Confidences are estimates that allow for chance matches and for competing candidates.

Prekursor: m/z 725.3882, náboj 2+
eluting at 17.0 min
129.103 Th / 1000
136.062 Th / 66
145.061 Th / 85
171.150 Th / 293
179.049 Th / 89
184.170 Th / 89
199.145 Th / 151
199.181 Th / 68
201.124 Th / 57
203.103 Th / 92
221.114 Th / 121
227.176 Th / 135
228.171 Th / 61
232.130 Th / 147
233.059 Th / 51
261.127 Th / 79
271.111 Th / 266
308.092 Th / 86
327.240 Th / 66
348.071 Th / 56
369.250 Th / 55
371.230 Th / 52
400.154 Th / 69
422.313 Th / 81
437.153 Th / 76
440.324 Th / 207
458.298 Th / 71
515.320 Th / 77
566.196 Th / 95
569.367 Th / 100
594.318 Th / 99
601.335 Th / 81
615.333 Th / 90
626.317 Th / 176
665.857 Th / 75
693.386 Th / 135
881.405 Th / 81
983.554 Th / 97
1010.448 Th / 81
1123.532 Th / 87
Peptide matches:
* VVKLEGDNKM[+15.9949]VTT - 0.99
Calculated monoisotopic mass: 1448.7545 Da
Error: +5.1 ppm
Intensity explained: 42%
Taxon: Mus musculus
Neutral mass: 1448.762 Da
Order taken from the database: G6-K9, M10-V11
Fragment ions:
171.150 → a2
199.145 → b2
203.103 → y2-18
221.114 → y2
327.240 → b3
371.230 → KLE internal
422.313 → b4-18
440.324 → b4
569.367 → b5
594.318 → y11-64^2+
615.333 → b11^2+
626.317 → y11^2+
665.857 → b12^2+
693.386 → prec-64^2+
881.405 → y8
983.554 → b9
1010.448 → y9
1123.532 → y10

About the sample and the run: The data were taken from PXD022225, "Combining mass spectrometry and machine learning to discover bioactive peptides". Sample species: Mus musculus. Undigested sample; no protease applied. Which fragmentation method? HCD.